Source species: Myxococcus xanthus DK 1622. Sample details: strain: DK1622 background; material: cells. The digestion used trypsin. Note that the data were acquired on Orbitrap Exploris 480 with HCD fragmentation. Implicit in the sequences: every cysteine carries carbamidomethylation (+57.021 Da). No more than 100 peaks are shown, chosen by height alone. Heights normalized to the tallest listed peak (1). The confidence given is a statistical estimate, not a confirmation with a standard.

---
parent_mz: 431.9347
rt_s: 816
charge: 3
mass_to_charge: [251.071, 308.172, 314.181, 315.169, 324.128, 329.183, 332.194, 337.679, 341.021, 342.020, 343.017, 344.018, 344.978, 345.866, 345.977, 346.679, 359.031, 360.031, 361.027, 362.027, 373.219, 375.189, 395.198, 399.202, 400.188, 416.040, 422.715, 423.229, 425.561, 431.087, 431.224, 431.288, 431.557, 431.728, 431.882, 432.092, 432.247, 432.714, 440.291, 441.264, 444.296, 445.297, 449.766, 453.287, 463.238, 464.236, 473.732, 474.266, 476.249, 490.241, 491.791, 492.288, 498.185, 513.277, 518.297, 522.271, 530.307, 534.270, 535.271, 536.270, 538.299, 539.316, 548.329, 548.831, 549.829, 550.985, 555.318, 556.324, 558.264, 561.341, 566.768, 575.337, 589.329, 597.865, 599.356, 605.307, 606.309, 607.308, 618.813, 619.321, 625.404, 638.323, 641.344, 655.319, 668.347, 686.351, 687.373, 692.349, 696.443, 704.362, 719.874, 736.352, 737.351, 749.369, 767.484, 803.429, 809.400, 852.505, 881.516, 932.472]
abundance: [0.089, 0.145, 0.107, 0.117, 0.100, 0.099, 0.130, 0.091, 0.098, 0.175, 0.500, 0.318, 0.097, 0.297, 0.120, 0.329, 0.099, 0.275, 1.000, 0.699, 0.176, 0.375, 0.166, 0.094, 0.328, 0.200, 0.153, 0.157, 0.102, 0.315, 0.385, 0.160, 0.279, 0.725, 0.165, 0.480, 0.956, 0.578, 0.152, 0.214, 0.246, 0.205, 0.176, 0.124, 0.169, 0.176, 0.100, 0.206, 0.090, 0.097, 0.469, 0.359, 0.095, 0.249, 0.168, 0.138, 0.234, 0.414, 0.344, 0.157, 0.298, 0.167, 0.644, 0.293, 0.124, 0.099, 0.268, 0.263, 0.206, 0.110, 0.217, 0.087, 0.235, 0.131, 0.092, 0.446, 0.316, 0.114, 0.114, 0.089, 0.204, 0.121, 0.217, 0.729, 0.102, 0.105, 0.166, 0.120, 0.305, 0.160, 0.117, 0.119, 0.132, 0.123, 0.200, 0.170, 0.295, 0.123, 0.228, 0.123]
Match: VVITNAAGKPVPK
How sure: very high
Precursor mass error: +0.5 ppm; Matched intensity: 14%; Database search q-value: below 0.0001; Source protein: Uncharacterized protein (HNV28_33125, A0A7Y4MUW5); Precursor neutral mass: 1292.782 Da; Residues whose order the peaks leave open: G8-K9, P10-K13
What each peak is: 440.291 -> y4, 625.404 -> y6 +GK, 696.443 -> y7 +A, 767.484 -> y8 +A, 881.516 -> y9 +N, 441.264 -> y9^2+, 491.791 -> y10^2+ +T, 548.329 -> y11^2+ +I, 597.865 -> y12^2+ +V, 539.316 -> y11-H2O^2+, 492.288 -> y10^2+ 13C, 548.831 -> y11^2+ 13C
Further peaks fit a co-eluting peptide: KLNAQMAAMQGK/3 at m/z 430.89, with 332.194 -> y3, 534.270 -> y5, 605.307 -> y6, 736.352 -> y7